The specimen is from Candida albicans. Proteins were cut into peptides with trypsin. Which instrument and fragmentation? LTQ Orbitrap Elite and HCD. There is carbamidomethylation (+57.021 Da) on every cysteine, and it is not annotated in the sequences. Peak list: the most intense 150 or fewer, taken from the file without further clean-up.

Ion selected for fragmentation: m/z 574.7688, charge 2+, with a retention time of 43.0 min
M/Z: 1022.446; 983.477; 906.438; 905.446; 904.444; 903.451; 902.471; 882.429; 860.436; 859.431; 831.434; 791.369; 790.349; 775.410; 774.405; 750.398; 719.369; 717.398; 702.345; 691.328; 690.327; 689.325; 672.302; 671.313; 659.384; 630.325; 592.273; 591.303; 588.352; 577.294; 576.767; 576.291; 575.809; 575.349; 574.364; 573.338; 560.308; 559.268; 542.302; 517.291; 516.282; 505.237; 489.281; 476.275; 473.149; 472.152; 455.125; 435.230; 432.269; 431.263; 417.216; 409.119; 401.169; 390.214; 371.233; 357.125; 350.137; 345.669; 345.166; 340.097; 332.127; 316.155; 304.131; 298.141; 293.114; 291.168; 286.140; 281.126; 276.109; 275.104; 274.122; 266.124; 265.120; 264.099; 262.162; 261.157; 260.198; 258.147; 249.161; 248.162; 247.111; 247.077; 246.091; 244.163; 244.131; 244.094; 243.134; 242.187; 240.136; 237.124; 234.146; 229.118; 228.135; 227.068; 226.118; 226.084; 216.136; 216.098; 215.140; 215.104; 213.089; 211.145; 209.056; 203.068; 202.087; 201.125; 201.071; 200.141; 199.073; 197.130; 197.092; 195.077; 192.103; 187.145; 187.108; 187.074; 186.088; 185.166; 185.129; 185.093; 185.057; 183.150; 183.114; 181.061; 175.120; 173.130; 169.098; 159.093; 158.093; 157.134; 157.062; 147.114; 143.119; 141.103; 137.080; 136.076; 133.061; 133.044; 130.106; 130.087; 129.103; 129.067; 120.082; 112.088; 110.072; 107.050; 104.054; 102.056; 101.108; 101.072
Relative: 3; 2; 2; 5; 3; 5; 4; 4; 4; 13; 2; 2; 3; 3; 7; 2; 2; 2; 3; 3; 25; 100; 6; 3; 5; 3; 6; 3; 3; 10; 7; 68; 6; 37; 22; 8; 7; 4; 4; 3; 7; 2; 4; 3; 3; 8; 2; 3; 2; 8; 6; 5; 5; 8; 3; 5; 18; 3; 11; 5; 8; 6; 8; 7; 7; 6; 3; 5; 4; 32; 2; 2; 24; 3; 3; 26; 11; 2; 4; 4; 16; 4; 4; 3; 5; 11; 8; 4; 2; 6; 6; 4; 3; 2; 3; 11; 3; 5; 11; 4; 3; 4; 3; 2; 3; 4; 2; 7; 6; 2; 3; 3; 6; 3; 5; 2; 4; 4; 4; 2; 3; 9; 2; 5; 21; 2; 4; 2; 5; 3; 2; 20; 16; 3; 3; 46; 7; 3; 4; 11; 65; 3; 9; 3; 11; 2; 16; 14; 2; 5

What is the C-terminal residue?
Asparagine, i.e. N.

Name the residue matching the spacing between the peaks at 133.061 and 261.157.
The peaks are 128.096 apart, matching lysine (K) with residue mass 128.095.

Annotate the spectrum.
133.061 y1, 261.157 y2, 431.263 y4, 560.308 y5, 774.405 y7, 905.446 y8, 244.094 b2, 244.131 y2-NH3, 542.302 y5-H2O, 226.084 b2-H2O, 227.068 b2-NH3, 357.125 b3-H2O, 472.152 b4-H2O, 102.056 a1, 216.098 a2, 101.108 imm. K, 104.054 imm. M, 262.162 y2 isotope, 432.269 y4 isotope, 775.410 y7 isotope

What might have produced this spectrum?
ENMDVEGIKN
Probability: 99%

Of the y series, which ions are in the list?
y1, y2, y4, y5, y7 and y8.

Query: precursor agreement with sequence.
+4.4 ppm, based on a calculated m/z of 574.7662.

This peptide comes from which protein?
Mitochondrial 54S ribosomal protein YmL27 (MRPL27, Q5AHY8), residues 159 to 168.

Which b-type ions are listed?
b2.